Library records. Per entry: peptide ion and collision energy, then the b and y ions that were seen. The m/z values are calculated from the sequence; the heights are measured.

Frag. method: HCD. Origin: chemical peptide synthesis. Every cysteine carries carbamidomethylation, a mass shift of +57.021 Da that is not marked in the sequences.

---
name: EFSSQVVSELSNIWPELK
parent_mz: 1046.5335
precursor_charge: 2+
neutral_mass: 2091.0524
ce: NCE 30
ions:
- MZ: 147.113
  height: 4
  ann: "y1+"
- MZ: 260.197
  height: 20
  ann: "y2+"
- MZ: 277.118
  height: 7
  ann: "b2+"
- MZ: 364.150
  height: 3
  ann: "b3+"
- MZ: 389.239
  height: 3
  ann: "y3+"
- MZ: 451.182
  height: 3
  ann: "b4+"
- MZ: 486.292
  height: 100
  ann: "y4+"
- MZ: 579.241
  height: 8
  ann: "b5+"
- MZ: 672.372
  height: 39
  ann: "y5+"
- MZ: 678.309
  height: 14
  ann: "b6+"
- MZ: 777.378
  height: 7
  ann: "b7+"
- MZ: 785.456
  height: 5
  ann: "y6+"
- MZ: 899.499
  height: 6
  ann: "y7+"
- MZ: 986.531
  height: 14
  ann: "y8+"
- MZ: 993.452
  height: 1
  ann: "b9+"
- MZ: 1099.615
  height: 11
  ann: "y9+"
- MZ: 1106.536
  height: 1
  ann: "b10+"
- MZ: 1228.657
  height: 6
  ann: "y10+"
- MZ: 1315.689
  height: 26
  ann: "y11+"
- MZ: 1414.758
  height: 21
  ann: "y12+"
- MZ: 1420.695
  height: 1
  ann: "b13+"
- MZ: 1513.826
  height: 6
  ann: "y13+"

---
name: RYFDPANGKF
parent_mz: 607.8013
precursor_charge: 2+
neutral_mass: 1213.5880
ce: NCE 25
ions:
- MZ: 166.086
  height: 5
  ann: "y1+"
- MZ: 294.181
  height: 9
  ann: "y2+"
- MZ: 320.172
  height: 2
  ann: "b2+"
- MZ: 340.164
  height: 3
  ann: "b5++"
- MZ: 351.203
  height: 10
  ann: "y3+"
- MZ: 375.682
  height: 1
  ann: "b6++"
- MZ: 461.214
  height: 2
  ann: "b8++"
- MZ: 465.246
  height: 4
  ann: "y4+"
- MZ: 467.240
  height: 6
  ann: "b3+"
- MZ: 525.262
  height: 6
  ann: "b9++"
- MZ: 529.751
  height: 1
  ann: "y9++"
- MZ: 582.267
  height: 100
  ann: "b4+"
- MZ: 633.336
  height: 49
  ann: "y6+"
- MZ: 679.320
  height: 3
  ann: "b5+"
- MZ: 750.357
  height: 22
  ann: "b6+"
- MZ: 864.400
  height: 17
  ann: "b7+"
- MZ: 921.421
  height: 20
  ann: "b8+"
- MZ: 1049.516
  height: 2
  ann: "b9+"
- MZ: 1058.494
  height: 1
  ann: "y9+"

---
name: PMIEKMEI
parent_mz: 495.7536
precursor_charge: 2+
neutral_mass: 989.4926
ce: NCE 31
ions:
- MZ: 132.102
  height: 17
  ann: "y1+"
- MZ: 229.101
  height: 100
  ann: "b2+"
- MZ: 261.145
  height: 4
  ann: "y2+"
- MZ: 342.185
  height: 18
  ann: "b3+"
- MZ: 365.685
  height: 4
  ann: "b6++"
- MZ: 430.206
  height: 18
  ann: "b7++"
- MZ: 447.227
  height: 1
  ann: "y7++"
- MZ: 471.227
  height: 25
  ann: "b4+"
- MZ: 520.280
  height: 45
  ann: "y4+"
- MZ: 599.322
  height: 10
  ann: "b5+"
- MZ: 649.323
  height: 46
  ann: "y5+"
- MZ: 730.363
  height: 10
  ann: "b6+"
- MZ: 762.407
  height: 76
  ann: "y6+"
- MZ: 859.405
  height: 12
  ann: "b7+"
- MZ: 893.447
  height: 52
  ann: "y7+"

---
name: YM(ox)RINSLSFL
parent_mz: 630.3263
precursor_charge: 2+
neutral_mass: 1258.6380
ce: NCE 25
ions:
- MZ: 132.102
  height: 9
  ann: "y1+"
- MZ: 279.170
  height: 93
  ann: "y2+"
- MZ: 311.106
  height: 1
  ann: "b2+"
- MZ: 366.202
  height: 21
  ann: "y3+"
- MZ: 391.187
  height: 5
  ann: "b6++"
- MZ: 447.729
  height: 7
  ann: "b7++"
- MZ: 467.207
  height: 3
  ann: "b3+"
- MZ: 491.245
  height: 18
  ann: "b8++"
- MZ: 564.779
  height: 11
  ann: "b9++"
- MZ: 566.318
  height: 1
  ann: "y5+"
- MZ: 580.291
  height: 6
  ann: "b4+"
- MZ: 694.334
  height: 8
  ann: "b5+"
- MZ: 781.366
  height: 10
  ann: "b6+"
- MZ: 894.450
  height: 56
  ann: "b7+"
- MZ: 949.547
  height: 6
  ann: "y8+"
- MZ: 981.482
  height: 100
  ann: "b8+"
- MZ: 1128.551
  height: 16
  ann: "b9+"

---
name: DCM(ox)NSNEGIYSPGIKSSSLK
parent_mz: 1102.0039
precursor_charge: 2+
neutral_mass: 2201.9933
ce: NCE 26
ions:
- MZ: 260.197
  height: 5
  ann: "y2+"
- MZ: 423.100
  height: 7
  ann: "b3+"
- MZ: 521.293
  height: 28
  ann: "y5+"
- MZ: 537.143
  height: 7
  ann: "b4+"
- MZ: 624.175
  height: 7
  ann: "b5+"
- MZ: 649.388
  height: 44
  ann: "y6+"
- MZ: 867.261
  height: 39
  ann: "b7+"
- MZ: 890.957
  height: 8
  ann: "y17++"
- MZ: 916.546
  height: 100
  ann: "y9+"
- MZ: 964.475
  height: 31
  ann: "y18++"
- MZ: 1003.578
  height: 84
  ann: "y10+"
- MZ: 1037.366
  height: 26
  ann: "b9+"
- MZ: 1044.490
  height: 80
  ann: "y19++"
- MZ: 1166.642
  height: 68
  ann: "y11+"
- MZ: 1200.430
  height: 21
  ann: "b10+"
- MZ: 1287.462
  height: 18
  ann: "b11+"
- MZ: 1336.747
  height: 56
  ann: "y13+"
- MZ: 1465.790
  height: 10
  ann: "y14+"

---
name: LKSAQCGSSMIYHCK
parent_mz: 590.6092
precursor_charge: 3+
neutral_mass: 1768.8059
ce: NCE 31
ions:
- MZ: 147.113
  height: 19
  ann: "y1+"
- MZ: 222.605
  height: 4
  ann: "y3++"
- MZ: 242.186
  height: 31
  ann: "b2+"
- MZ: 304.136
  height: 6
  ann: "y4++"
- MZ: 307.143
  height: 54
  ann: "y2+"
- MZ: 329.218
  height: 6
  ann: "b3+"
- MZ: 344.676
  height: 3
  ann: "b6++"
- MZ: 360.679
  height: 13
  ann: "y5++"
- MZ: 416.703
  height: 3
  ann: "b8++"
- MZ: 426.199
  height: 17
  ann: "y6++"
- MZ: 444.202
  height: 52
  ann: "y3+"
- MZ: 460.219
  height: 4
  ann: "b9++"
- MZ: 469.715
  height: 14
  ann: "y7++"
- MZ: 513.231
  height: 7
  ann: "y8++"
- MZ: 528.314
  height: 7
  ann: "b5+"
- MZ: 541.742
  height: 7
  ann: "y9++"
- MZ: 582.281
  height: 16
  ann: "b11++"
- MZ: 607.266
  height: 100
  ann: "y4+"
- MZ: 621.757
  height: 19
  ann: "y10++"
- MZ: 685.786
  height: 14
  ann: "y11++"
- MZ: 688.345
  height: 6
  ann: "b6+"
- MZ: 720.350
  height: 66
  ann: "y5+"
- MZ: 732.342
  height: 4
  ann: "b13++"
- MZ: 745.366
  height: 10
  ann: "b7+"
- MZ: 764.821
  height: 94
  ann: "y13++"
- MZ: 828.868
  height: 23
  ann: "y14++"
- MZ: 832.398
  height: 6
  ann: "b8+"
- MZ: 851.390
  height: 26
  ann: "y6+"
- MZ: 919.430
  height: 20
  ann: "b9+"
- MZ: 938.422
  height: 31
  ann: "y7+"
- MZ: 1025.454
  height: 14
  ann: "y8+"
- MZ: 1050.471
  height: 22
  ann: "b10+"
- MZ: 1082.476
  height: 25
  ann: "y9+"
- MZ: 1163.555
  height: 5
  ann: "b11+"
- MZ: 1242.506
  height: 17
  ann: "y10+"

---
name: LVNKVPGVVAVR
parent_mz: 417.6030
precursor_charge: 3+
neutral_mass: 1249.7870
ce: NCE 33
ions:
- MZ: 175.119
  height: 19
  ann: "y1+"
- MZ: 213.160
  height: 10
  ann: "b2+"
- MZ: 222.650
  height: 3
  ann: "y4++"
- MZ: 274.187
  height: 9
  ann: "y2+"
- MZ: 277.687
  height: 1
  ann: "b5++"
- MZ: 327.203
  height: 5
  ann: "b3+"
- MZ: 345.224
  height: 40
  ann: "y3+"
- MZ: 349.221
  height: 11
  ann: "y7++"
- MZ: 354.724
  height: 1
  ann: "b7++"
- MZ: 398.756
  height: 1
  ann: "y8++"
- MZ: 404.258
  height: 1
  ann: "b8++"
- MZ: 444.293
  height: 41
  ann: "y4+"
- MZ: 455.298
  height: 5
  ann: "b4+"
- MZ: 462.803
  height: 1
  ann: "y9++"
- MZ: 519.825
  height: 1
  ann: "y10++"
- MZ: 543.361
  height: 6
  ann: "y5+"
- MZ: 554.366
  height: 13
  ann: "b5+"
- MZ: 569.359
  height: 1
  ann: "y11++"
- MZ: 600.383
  height: 18
  ann: "y6+"
- MZ: 651.419
  height: 1
  ann: "b6+"
- MZ: 697.436
  height: 100
  ann: "y7+"
- MZ: 708.440
  height: 8
  ann: "b7+"
- MZ: 796.504
  height: 13
  ann: "y8+"
- MZ: 807.509
  height: 3
  ann: "b8+"
- MZ: 924.599
  height: 1
  ann: "y9+"

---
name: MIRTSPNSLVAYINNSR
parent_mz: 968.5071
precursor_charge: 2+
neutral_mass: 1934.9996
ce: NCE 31
ions:
- MZ: 175.119
  height: 67
  ann: "y1+"
- MZ: 245.132
  height: 13
  ann: "b2+"
- MZ: 401.233
  height: 47
  ann: "b3+"
- MZ: 490.237
  height: 46
  ann: "y4+"
- MZ: 500.766
  height: 12
  ann: "b9++"
- MZ: 502.281
  height: 13
  ann: "b4+"
- MZ: 550.300
  height: 20
  ann: "b10++"
- MZ: 585.819
  height: 14
  ann: "b11++"
- MZ: 589.313
  height: 17
  ann: "b5+"
- MZ: 603.321
  height: 13
  ann: "y5+"
- MZ: 837.421
  height: 86
  ann: "y7+"
- MZ: 837.935
  height: 62
  ann: "b15++"
- MZ: 846.445
  height: 42
  ann: "y15++"
- MZ: 902.987
  height: 12
  ann: "y16++"
- MZ: 936.490
  height: 60
  ann: "y8+"
- MZ: 1049.574
  height: 17
  ann: "y9+"
- MZ: 1099.593
  height: 72
  ann: "b10+"
- MZ: 1170.630
  height: 48
  ann: "b11+"
- MZ: 1333.693
  height: 65
  ann: "b12+"
- MZ: 1347.702
  height: 100
  ann: "y12+"
- MZ: 1434.734
  height: 38
  ann: "y13+"
- MZ: 1446.777
  height: 42
  ann: "b13+"
- MZ: 1535.781
  height: 81
  ann: "y14+"
- MZ: 1674.863
  height: 19
  ann: "b15+"

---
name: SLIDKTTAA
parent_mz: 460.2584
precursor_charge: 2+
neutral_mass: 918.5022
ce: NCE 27
ions:
- MZ: 161.092
  height: 8
  ann: "y2+"
- MZ: 201.123
  height: 54
  ann: "b2+"
- MZ: 246.145
  height: 1
  ann: "y5++"
- MZ: 262.140
  height: 1
  ann: "y3+"
- MZ: 314.207
  height: 4
  ann: "b3+"
- MZ: 360.200
  height: 12
  ann: "y7++"
- MZ: 363.187
  height: 2
  ann: "y4+"
- MZ: 415.735
  height: 1
  ann: "b8++"
- MZ: 416.742
  height: 2
  ann: "y8++"
- MZ: 429.234
  height: 2
  ann: "b4+"
- MZ: 491.282
  height: 8
  ann: "y5+"
- MZ: 557.329
  height: 1
  ann: "b5+"
- MZ: 606.309
  height: 50
  ann: "y6+"
- MZ: 658.377
  height: 2
  ann: "b6+"
- MZ: 719.393
  height: 100
  ann: "y7+"
- MZ: 759.425
  height: 4
  ann: "b7+"
- MZ: 830.462
  height: 5
  ann: "b8+"
- MZ: 832.477
  height: 1
  ann: "y8+"